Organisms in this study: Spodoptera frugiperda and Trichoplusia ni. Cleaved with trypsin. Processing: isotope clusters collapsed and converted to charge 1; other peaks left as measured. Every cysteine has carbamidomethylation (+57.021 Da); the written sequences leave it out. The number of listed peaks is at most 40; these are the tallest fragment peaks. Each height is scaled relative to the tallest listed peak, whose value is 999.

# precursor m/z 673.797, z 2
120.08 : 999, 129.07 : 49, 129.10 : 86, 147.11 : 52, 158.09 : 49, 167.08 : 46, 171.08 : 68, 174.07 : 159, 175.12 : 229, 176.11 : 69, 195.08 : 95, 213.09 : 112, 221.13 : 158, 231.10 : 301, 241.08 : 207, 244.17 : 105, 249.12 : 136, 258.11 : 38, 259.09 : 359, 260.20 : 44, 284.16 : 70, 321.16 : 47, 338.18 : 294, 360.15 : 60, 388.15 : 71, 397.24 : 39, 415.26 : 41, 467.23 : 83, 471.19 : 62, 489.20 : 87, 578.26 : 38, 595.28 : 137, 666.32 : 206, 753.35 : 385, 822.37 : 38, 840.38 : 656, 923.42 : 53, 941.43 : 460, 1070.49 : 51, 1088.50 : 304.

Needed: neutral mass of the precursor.
A neutral mass of 1345.579 Da follows from (m/z − 1.00728) × 2.

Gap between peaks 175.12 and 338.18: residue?
The gap amounts to 163.06; the matching residue is tyrosine (Y) at residue mass 163.06.

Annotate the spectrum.
175.12 is y_1 | 338.18 is y_2 | 467.23 is y_3 | 595.28 is y_4 | 666.32 is y_5 | 753.35 is y_6 | 840.38 is y_7 | 941.43 is y_8 | 1088.50 is y_9 | 259.09 is b_2 | 158.09 is y_1-NH3 | 321.16 is y_2-NH3 | 578.26 is y_4-NH3 | 822.37 is y_7-H2O | 923.42 is y_8-H2O | 1070.49 is y_9-H2O | 241.08 is b_2-H2O | 388.15 is b_3-H2O | 489.20 is b_4-H2O | 231.10 is a_2 | 221.13 is int FT-CO | 249.12 is int FT | 258.11 is int QE | 120.08 is F immonium

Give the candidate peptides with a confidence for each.
EEFTSSAQEYR, confident, 99%

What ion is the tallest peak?
Peak m/z 120.08 -> F immonium: the immonium ion of phenylalanine.

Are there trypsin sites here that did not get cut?
It has none.